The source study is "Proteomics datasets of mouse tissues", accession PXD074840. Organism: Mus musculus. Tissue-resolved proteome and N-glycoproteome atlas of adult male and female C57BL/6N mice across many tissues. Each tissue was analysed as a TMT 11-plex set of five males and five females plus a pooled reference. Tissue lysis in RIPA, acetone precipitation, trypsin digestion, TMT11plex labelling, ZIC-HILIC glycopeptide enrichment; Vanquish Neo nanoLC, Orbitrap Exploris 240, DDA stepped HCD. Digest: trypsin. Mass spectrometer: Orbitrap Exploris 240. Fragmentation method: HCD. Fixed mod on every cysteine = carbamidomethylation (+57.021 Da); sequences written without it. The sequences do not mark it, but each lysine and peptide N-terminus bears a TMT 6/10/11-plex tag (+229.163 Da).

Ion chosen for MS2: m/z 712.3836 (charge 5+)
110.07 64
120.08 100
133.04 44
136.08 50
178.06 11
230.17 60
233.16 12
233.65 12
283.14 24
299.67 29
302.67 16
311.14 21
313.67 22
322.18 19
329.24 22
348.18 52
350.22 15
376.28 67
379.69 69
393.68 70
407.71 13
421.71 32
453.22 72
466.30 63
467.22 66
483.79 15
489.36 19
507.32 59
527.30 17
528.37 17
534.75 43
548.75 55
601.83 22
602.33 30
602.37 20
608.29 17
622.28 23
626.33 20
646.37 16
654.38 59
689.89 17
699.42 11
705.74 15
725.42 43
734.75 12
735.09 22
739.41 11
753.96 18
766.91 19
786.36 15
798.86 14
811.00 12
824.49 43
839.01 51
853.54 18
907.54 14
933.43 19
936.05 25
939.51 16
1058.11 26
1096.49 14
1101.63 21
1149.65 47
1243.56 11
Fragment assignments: immonium H = 110.07; immonium F = 120.08; immonium C(cam) = 133.04; immonium Y = 136.08; tag ion = 230.17; b2++ = 233.65; internal FY-CO = 283.14; internal FY = 311.14; b3++ = 313.67; b1 = 329.24; y1 = 376.28; b4++ = 393.68; b2 = 466.30; b5++ = 467.22; y2 = 507.32; internal GLK = 528.37; b6++ = 548.75; b7++ = 622.28; b3 = 626.33; y3 = 654.38; y15+++ = 705.74; y4 = 725.42; y16+++ = 734.75; y16+++ isotope = 735.09; y9++ = 753.96; b4 = 786.36; y5 = 824.49; y11++ = 839.01; y12++ = 907.54; b5 = 933.43; y13++ = 936.05; y6 = 939.51; y15++ = 1058.11; b6 = 1096.49; y16++ = 1101.63; y8 = 1149.65; b7 = 1243.56
Ranked matches:
  VHCCFYFISPFGHGLKPLDVAFMK: 99%
Modifications: only the fixed ones; Chemical formula: C160[13C]12H256N35[15N]3O37S3; Calculated monoisotopic mass: 3556.8794 Da; Precursor error: +0.6 ppm; Bond coverage: 20 of 23; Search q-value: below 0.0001; Protein: Septin-2 (Septin2, P42208); Location: 146-169; Organism: Mus musculus; Precursor neutral mass: 3556.882 Da